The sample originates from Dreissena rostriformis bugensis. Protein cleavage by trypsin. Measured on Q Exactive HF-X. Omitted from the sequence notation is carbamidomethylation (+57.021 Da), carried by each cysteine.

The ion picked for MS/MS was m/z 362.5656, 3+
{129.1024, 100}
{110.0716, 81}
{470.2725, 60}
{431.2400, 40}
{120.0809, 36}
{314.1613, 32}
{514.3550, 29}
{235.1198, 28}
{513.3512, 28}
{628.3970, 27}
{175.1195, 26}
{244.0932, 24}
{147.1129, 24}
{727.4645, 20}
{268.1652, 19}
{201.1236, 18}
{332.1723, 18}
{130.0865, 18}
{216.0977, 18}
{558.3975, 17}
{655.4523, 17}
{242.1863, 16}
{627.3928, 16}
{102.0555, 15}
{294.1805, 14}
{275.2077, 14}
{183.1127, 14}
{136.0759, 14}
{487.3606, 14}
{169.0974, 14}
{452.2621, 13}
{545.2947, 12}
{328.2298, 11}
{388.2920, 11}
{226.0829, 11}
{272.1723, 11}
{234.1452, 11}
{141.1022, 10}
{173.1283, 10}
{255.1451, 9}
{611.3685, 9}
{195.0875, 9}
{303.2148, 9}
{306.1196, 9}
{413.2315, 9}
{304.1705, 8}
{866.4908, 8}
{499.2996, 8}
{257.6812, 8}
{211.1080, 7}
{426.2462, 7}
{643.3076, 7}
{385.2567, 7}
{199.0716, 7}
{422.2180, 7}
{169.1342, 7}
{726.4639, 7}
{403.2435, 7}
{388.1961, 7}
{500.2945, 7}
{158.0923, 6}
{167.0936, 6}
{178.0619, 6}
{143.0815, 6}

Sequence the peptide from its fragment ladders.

At charge 3+, a precursor m/z of 362.5656 gives a neutral mass of 1084.675 Da.

Stepping through the y ions from the C-terminus, beginning from water plus a proton (19.018):
y1 147.1129: +128.0951 = K
y2 275.2077: +128.0948 = K
y3 388.2920: +113.0843 = L/I
y4 487.3606: +99.0686 = V
y5 558.3975: +71.0369 = A
y6 655.4523: +97.0548 = P
Taking the last y ion from MH+ leaves 430.23 = an unresolved gap

b ladder, read from the N-terminal end, beginning with a proton (1.007):
b2 235.1198: +234.1125 = a mass that would fit A + Y, or F + S, or H + P
b3 332.1723: +97.0525 = P
b4 431.2400: +99.0677 = V

These singly charged ions give only part of the sequence: <gap 234.1125>PVPAVLKK. Any L could be I.

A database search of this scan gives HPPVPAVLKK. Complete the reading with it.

HP weighs 234.112, for the gap of 234.1125.
Total: 1084.676 Da calculated, 1084.675 Da from the precursor.

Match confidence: 99%
Assignments:
- 129.1024: y1-H2O
- 110.0716: Imm-H
- 431.2400: b4
- 314.1613: b3-H2O
- 235.1198: b2
- 147.1129: y1
- 268.1652: internal VPA
- 332.1723: b3
- 130.0865: y1-NH3
- 558.3975: y5
- 655.4523: y6
- 294.1805: internal PPV
- 275.2077: y2
- 487.3606: y4
- 328.2298: y6(2+)
- 388.2920: y3
- 413.2315: b4-H2O
- 403.2435: a4